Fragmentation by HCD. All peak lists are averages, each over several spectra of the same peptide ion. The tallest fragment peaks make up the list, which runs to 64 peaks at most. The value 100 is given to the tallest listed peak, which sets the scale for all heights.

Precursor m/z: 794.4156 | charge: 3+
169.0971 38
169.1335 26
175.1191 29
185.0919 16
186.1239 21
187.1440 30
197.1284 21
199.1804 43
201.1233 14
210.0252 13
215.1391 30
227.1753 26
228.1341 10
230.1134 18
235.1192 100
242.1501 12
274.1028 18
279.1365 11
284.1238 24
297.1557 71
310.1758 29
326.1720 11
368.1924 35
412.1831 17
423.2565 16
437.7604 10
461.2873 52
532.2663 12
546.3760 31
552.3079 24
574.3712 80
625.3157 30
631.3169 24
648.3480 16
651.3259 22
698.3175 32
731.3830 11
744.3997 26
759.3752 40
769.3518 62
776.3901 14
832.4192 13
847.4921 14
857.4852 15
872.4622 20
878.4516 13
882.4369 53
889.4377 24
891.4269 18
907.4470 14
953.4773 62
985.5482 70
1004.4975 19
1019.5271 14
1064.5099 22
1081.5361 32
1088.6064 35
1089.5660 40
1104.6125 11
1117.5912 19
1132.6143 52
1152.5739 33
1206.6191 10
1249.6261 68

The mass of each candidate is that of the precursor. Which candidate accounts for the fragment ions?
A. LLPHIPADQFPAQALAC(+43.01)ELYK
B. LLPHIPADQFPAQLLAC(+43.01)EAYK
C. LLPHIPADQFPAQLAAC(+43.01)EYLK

A, that is, LLPHIPADQFPAQALAC(+43.01)ELYK.

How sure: 99%
Fragment annotation: y2+ +YK at 310.1758 | y3+ +L at 423.2565 | y4+ +E at 552.3079 | y5+ +C(+43.01) at 698.3175 | y6+ +A at 769.3518 | y7+ +L at 882.4369 | y8+ +A at 953.4773 | y9+ +Q at 1081.5361 | y10+ +A at 1152.5739 | y11+ +P at 1249.6261 | y11++ at 625.3157 | b2+ +LL at 227.1753 | b4+ +PH at 461.2873 | b5+ +I at 574.3712 | b8+ +PAD at 857.4852 | b9+ +Q at 985.5482 | b10+ +F at 1132.6143 | y9-NH3+ at 1064.5099 | y9-H2O++ at 532.2663 | a2+ at 199.1804 | a5+ at 546.3760 | a10+ at 1104.6125 | PA internal at 169.0971 | PH internal at 235.1192 | PAD internal at 284.1238 | PAQ internal at 297.1557 | PAQA internal at 368.1924 | PADQ internal at 412.1831 | PHIPAD internal at 631.3169